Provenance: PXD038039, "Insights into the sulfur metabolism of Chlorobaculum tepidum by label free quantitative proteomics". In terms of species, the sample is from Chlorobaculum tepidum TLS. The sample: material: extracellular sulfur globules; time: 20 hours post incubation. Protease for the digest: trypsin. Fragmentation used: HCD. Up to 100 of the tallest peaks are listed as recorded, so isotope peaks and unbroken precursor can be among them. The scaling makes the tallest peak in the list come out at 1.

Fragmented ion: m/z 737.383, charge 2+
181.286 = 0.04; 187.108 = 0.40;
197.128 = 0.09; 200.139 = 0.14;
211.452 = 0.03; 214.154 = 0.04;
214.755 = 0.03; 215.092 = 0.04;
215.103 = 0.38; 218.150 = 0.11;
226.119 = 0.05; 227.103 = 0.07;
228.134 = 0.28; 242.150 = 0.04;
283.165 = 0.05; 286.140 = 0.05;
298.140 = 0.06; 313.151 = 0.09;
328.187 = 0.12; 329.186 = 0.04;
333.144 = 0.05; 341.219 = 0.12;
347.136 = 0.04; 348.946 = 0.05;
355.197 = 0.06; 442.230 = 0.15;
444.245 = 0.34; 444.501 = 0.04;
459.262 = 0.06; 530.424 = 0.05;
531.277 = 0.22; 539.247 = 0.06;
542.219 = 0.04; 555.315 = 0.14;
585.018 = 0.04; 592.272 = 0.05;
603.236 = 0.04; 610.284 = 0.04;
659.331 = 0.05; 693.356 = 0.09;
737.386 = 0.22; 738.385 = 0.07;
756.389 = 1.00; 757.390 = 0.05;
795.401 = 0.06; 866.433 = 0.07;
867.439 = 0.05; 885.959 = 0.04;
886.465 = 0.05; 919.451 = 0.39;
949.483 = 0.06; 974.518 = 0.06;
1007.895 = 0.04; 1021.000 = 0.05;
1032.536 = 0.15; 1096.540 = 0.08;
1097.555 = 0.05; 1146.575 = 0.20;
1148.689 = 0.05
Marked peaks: 218.150 y2 +AK, 444.245 y4 +PE, 531.277 y5 +S, 659.331 y6 +Q, 756.389 y7 +P, 919.451 y8 +Y, 1032.536 y9 +L, 1146.575 y10 +N, 215.103 b2 +DV, 328.187 b3 +L, 442.230 b4 +N, 555.315 b5 +L, 200.139 y2-H2O, 329.186 y3-H2O, 187.108 a2, 737.386 parent(2+), 226.119 int. PQ, 227.103 int. PE, 228.134 int. LN, 298.140 int. PEA, 313.151 int. PQS, 341.219 int. LNL, 539.247 int. PQSPE, 610.284 int. PQSPEA, 757.390 y7 M+1
First choice: DVLNLYPQSPEAK
Estimated confidence: 99%
Next best: none in contention
Modified residues: none
Monoisotopic mass: 1472.7511 Da
Protein match: Outer membrane lipoprotein BamD-like domain-containing protein (CT0640, Q8KEP6)
Protein positions: 241-253
Organism: Chlorobaculum tepidum
Measured neutral mass: 1472.751 Da